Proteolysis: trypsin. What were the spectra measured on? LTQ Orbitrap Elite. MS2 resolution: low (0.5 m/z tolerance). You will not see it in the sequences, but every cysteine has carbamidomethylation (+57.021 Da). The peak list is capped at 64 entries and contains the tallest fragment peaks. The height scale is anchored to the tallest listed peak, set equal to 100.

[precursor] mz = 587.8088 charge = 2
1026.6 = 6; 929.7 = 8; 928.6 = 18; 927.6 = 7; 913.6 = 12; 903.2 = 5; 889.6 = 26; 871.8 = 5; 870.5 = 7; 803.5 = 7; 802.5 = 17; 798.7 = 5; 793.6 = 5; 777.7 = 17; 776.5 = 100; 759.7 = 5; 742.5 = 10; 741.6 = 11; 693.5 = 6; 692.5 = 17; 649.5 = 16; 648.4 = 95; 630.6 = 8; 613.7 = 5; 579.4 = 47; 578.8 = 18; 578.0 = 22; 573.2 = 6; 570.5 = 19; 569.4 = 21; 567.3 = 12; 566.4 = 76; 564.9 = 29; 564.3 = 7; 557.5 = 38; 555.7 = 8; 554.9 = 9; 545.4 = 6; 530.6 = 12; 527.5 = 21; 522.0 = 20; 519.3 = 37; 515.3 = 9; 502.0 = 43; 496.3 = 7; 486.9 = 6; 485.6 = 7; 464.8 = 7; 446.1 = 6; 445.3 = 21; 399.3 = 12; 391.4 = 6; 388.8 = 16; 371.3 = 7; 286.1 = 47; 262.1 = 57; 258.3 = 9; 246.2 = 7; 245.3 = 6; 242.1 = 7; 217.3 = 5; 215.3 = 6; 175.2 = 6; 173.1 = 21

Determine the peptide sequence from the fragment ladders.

The neutral mass is 1173.603 Da for the 2+ precursor at m/z 587.8088.

y ladder from the C-terminus, baseline water + proton = 19.018:
y1 175.2: +156.2 = R
y2 262.1: +86.9 = S
y3 391.4: +129.3 = E
y4 519.3: +127.9 = K/Q
y5 648.4: +129.1 = E
y6 776.5: +128.1 = K/Q
y7 889.6: +113.1 = L/I
Spacing between the final y ion and MH+: 285.0 = a gap that could be E + R, or V + W

Here is the b series, read from the N-terminus and starting from a proton (1.007):
b? 173.1: +172.1 = a gap that could be A + T, or D + G
b? 286.1: +113.0 = L/I
b? 399.3: +113.2 = L/I
b? 527.5: +128.2 = K/Q
b? 913.6: +386.1 = a stretch of undetermined residues
Going from the last b ion to the whole peptide (MH+ minus water): 243.0 = a gap that could be D + K/Q, or E + N, or G + W, or R + S

Combined: <172.1>LL(K/Q)E(K/Q)ESR. These steps give only the mass of each gap. Each L may be isoleucine.

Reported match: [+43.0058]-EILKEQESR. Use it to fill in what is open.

[+43.0058]-E weighs 172.048, for the gap of 172.1.
The whole peptide comes to 1173.599 Da, against 1173.603 measured.

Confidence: good, 90%
What each peak is:
  175.2 y1
  262.1 y2
  391.4 y3
  519.3 y4
  648.4 y5
  776.5 y6
  388.8 y6(2+)
  889.6 y7
  445.3 y7(2+)
  502.0 y8(2+)
  173.1 b1
  286.1 b2
  399.3 b3
  527.5 b4
  913.6 b7
  245.3 y2-NH3
  258.3 a2
  371.3 a3
  649.5 y5 13C
  777.7 y6 13C